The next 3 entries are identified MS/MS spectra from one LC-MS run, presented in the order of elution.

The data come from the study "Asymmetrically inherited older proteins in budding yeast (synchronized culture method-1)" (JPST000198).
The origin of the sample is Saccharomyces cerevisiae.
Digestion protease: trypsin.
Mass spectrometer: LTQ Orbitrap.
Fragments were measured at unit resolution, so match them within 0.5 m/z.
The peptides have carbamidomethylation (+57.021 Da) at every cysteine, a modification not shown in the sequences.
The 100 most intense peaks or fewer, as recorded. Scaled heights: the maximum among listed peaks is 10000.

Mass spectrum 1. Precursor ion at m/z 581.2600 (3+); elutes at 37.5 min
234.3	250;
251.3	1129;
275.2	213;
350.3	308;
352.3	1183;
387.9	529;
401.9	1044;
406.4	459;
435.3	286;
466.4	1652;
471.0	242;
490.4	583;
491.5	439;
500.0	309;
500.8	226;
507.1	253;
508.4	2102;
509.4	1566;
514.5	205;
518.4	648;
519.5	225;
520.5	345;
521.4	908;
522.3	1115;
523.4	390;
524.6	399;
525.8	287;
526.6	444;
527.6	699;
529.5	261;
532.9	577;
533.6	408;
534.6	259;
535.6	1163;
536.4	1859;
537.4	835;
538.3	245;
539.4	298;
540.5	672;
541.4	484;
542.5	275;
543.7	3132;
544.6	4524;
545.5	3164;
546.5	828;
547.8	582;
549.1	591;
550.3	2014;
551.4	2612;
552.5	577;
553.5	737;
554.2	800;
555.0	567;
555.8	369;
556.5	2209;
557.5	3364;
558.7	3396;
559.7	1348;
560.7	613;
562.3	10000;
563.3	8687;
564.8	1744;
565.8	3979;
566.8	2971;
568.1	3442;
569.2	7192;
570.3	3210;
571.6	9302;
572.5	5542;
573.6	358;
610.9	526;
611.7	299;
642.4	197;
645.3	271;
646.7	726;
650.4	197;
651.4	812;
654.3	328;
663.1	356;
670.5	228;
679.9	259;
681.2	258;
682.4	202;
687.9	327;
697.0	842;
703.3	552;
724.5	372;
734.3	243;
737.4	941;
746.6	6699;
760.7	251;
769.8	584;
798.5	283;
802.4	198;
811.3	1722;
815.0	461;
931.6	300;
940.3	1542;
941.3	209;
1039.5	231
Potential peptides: {"IHVTHDVECESCAGK": "99%"}
Modifications: only the fixed ones
Theoretical neutral mass: 1740.7560 Da
Precursor error: +1.3 ppm
Fragment matches:
275.2	y3
435.3	y4
522.3	y5
651.4	y6
811.3	y7
940.3	y8
1039.5	y9
697.0	y12^2
746.6	y13^2
543.7	y14^3
251.3	b2
350.3	b3
703.3	b6
352.3	b6^2
802.4	b7
401.9	b7^2
931.6	b8
466.4	b8^2
737.4	y13-18^2
523.4	y5 iso1
941.3	y8 iso1

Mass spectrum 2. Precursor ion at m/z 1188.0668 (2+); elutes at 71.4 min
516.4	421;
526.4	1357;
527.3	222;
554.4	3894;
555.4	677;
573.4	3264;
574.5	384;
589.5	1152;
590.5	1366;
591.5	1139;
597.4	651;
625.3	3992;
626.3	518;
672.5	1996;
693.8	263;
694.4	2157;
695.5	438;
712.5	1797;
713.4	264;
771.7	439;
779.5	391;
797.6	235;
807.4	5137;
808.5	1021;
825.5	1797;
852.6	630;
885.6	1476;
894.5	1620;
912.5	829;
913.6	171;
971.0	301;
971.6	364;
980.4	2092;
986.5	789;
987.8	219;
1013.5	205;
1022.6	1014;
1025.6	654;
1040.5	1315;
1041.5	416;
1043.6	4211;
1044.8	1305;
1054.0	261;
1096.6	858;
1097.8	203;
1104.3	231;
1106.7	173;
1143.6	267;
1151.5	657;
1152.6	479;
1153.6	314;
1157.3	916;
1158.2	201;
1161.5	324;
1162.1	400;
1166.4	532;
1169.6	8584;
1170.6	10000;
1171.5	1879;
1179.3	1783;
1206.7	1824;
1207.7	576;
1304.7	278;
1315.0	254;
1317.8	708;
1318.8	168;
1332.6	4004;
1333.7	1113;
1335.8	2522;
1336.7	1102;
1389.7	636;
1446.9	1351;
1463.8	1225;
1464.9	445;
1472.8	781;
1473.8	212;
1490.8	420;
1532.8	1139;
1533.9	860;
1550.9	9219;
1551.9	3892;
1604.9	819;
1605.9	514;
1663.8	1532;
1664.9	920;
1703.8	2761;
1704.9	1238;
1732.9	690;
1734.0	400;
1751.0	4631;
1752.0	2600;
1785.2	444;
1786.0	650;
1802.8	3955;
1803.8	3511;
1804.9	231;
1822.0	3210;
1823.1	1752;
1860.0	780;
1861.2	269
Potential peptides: {"[Gln->pyro-Glu]-QGTFHASISQEYGTNVVGGTNPK": "99%"}
Modifications: cyclisation to pyroglutamate on the N-terminus
Theoretical neutral mass: 2374.1190 Da
Precursor error: +0.0 ppm
Fragment matches:
516.4	y5
573.4	y6
672.5	y7
885.6	y9
986.5	y10
1043.6	y11
1206.7	y12
1335.8	y13
1463.8	y14
1550.9	y15
1663.8	y16
1751.0	y17
1822.0	y18
980.4	y19^2
1104.3	y21^2
554.4	b5
625.3	b6
712.5	b7
825.5	b8
912.5	b9
1040.5	b10
1169.6	b11
1332.6	b12
1389.7	b13
1490.8	b14
1604.9	b15
1703.8	b16
1802.8	b17
1860.0	b18
1025.6	y11-18
1317.8	y13-18
1532.8	y15-18
1732.9	y17-18
694.4	b7-18
894.5	b9-18
1022.6	b10-18
1151.5	b11-18
1472.8	b14-18
1786.0	b17-17
526.4	a5
597.4	a6
797.6	a8
1304.7	a12
1179.3	precursor-18^2
574.5	y6 iso1
626.3	b6 iso1
713.4	b7 iso1
913.6	b9 iso1
1041.5	b10 iso1
1044.8	y11 iso1
1207.7	y12 iso1
1333.7	b12 iso1
1336.7	y13 iso1
1464.9	y14 iso1
1533.9	y15-18 iso1
1551.9	y15 iso1
1605.9	b15 iso1
1664.9	y16 iso1
1704.9	b16 iso1
1752.0	y17 iso1
1803.8	b17 iso1
1823.1	y18 iso1

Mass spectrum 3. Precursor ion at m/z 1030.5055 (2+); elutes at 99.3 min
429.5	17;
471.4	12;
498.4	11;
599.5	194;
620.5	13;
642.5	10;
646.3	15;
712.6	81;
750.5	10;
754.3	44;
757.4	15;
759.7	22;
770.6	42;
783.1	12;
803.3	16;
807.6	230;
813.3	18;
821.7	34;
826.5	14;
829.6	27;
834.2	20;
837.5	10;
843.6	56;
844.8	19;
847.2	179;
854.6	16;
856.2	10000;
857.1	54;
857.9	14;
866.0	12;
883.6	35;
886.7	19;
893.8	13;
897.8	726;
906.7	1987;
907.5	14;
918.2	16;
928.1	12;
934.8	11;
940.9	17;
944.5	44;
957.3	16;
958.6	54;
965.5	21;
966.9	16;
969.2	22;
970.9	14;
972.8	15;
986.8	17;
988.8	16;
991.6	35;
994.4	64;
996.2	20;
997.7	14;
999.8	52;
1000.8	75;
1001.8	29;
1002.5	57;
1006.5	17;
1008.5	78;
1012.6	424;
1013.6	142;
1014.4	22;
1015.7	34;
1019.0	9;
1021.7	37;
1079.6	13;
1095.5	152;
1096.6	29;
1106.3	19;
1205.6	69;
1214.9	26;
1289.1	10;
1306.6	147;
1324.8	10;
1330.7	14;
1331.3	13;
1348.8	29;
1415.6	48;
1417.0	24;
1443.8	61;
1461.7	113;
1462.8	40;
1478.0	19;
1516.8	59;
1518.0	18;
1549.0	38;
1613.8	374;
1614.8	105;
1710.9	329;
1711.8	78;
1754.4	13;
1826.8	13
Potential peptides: {"TFTPPPITNFTMISYDSK": "90%"}
Modifications: none
Theoretical neutral mass: 2058.9972 Da
Precursor error: -0.4 ppm
Fragment matches:
1613.8	y14
807.6	y14^2
1710.9	y15
856.2	y15^2
906.7	y16^2
897.8	y16-18^2
1614.8	y14 iso1